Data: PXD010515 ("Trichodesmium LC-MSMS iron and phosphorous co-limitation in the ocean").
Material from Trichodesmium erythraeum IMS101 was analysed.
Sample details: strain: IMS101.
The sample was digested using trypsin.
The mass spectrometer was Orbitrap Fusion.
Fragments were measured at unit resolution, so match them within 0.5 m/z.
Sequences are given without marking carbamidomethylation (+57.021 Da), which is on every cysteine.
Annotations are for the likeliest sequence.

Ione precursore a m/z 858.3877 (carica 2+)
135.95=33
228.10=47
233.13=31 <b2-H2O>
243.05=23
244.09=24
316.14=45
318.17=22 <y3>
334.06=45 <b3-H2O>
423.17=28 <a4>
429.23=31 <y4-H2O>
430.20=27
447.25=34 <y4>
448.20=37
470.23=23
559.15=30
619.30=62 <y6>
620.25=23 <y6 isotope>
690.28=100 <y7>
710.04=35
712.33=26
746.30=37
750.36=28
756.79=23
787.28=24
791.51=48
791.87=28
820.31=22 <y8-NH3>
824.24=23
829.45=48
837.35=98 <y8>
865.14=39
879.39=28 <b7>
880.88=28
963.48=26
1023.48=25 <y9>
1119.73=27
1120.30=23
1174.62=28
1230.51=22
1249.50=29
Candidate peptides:
- YSTVQNWFAGDENGK 90%
Molecular formula: C76H106N20O26 | Precursor error: +1.2 ppm | Backbone bonds with an ion: 6 of 14 | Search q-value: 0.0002 | Source protein: Iron-regulated ABC transporter membrane component SufB (Tery_4355, Q10WM7) | Species: Trichodesmium erythraeum | Observed mass: 1714.761 Da | Order not shown by the fragments: Y1-N6, G10-D11, N13-K15